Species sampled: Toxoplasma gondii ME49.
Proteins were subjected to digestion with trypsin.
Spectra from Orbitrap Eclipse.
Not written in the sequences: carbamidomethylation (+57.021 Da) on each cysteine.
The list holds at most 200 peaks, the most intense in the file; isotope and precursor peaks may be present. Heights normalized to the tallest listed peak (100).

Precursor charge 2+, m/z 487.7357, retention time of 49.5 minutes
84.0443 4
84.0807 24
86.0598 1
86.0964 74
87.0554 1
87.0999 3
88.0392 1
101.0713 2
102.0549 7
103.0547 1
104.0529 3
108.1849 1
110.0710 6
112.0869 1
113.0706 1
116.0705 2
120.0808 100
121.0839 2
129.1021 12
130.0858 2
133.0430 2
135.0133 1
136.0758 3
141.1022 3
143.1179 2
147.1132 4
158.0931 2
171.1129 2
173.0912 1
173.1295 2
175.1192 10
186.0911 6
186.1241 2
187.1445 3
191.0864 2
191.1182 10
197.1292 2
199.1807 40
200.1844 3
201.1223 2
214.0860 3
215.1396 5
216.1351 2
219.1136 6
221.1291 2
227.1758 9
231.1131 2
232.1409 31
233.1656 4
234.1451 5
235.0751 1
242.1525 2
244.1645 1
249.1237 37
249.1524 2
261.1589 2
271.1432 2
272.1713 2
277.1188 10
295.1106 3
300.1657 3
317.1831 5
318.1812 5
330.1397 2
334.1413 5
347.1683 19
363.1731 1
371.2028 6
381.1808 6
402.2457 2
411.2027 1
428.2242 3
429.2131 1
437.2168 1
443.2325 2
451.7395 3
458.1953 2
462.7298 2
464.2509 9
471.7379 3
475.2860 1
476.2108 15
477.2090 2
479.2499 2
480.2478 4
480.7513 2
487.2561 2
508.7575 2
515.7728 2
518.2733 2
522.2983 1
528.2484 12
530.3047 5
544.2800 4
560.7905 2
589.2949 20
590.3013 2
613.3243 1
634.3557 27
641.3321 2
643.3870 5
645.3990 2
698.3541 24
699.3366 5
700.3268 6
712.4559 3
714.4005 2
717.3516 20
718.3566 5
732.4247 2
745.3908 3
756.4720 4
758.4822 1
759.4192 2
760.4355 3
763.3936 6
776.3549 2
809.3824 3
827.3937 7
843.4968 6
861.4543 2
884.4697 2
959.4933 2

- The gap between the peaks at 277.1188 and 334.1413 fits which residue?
  A difference of 57.0225 is observed; it matches glycine (G), residue mass 57.0215.

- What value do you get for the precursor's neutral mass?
  Mass (neutral) 973.457 Da, computed as (m/z − 1.00728) × 2.

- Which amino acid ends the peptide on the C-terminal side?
  Lysine (K)

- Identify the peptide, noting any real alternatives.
  FEGIFM(+15.99)SK (prob. 99%)

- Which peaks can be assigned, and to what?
  imm(E-18) = 84.0443, imm(K-17) = 84.0807, imm(L/I) = 86.0964, imm(L/I)+i = 87.0999, imm(E) = 102.0549, imm(M) = 104.0529, imm(F) = 120.0808, imm(F)+i = 121.0839, y(1)-18 = 129.1021, y(1)-17 = 130.0858, y(1) = 147.1132, y(2)-18 = 216.1351, y(2) = 234.1451, a(2) = 249.1237, b(2) = 277.1188, y(3)-64 = 317.1831, internal GIF = 318.1812, b(3) = 334.1413, y(3)-18 = 363.1731, y(3) = 381.1808, b(4)-18 = 429.2131, y(4)-64 = 464.2509, y(4) = 528.2484, y(6)-64 = 634.3557, y(5) = 641.3321, y(6) = 698.3541, y(7)-18 = 809.3824, y(7) = 827.3937

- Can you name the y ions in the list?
  y1, y2, y3, y4, y5, y6 and y7.

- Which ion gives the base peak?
  Peak m/z 120.0808 -> imm(F): the immonium ion of phenylalanine.